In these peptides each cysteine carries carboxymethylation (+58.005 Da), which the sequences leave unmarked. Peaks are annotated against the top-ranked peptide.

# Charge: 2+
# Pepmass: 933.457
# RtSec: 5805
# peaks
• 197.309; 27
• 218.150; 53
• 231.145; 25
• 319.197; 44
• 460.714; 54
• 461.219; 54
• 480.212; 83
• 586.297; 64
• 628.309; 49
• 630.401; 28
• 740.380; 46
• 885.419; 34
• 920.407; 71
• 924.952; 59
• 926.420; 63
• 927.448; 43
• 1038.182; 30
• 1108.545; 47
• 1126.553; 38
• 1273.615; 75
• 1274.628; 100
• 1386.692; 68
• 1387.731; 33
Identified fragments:
218.150: y2 +AK
319.197: y3 +T
480.212: y4 +C
586.297: b5
740.380: b7 +PG
926.420: b9 +AD
1126.553: b11 +VT
1273.615: b12 +F
1386.692: b13 +I
1108.545: b11-H2O
628.309: b12-H2O²⁺
924.952: prec-NH3²⁺
1274.628: b12 M+1
Best match: (fo)-SQSVRPGADVTFICTAK
Confidence: likely, 75%
Other contenders: S(fo)QSVRPGADVTFICTAK [long shot, 5%]; SQS(fo)VRPGADVTFICTAK [long shot, 5%]
The fragments leave the site open.
Observed mass: 1864.899 Da

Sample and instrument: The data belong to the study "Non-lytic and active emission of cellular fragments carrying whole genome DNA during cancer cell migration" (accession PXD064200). Taxon: Mus musculus. The sample was digested using trypsin. Data were collected on Orbitrap Fusion.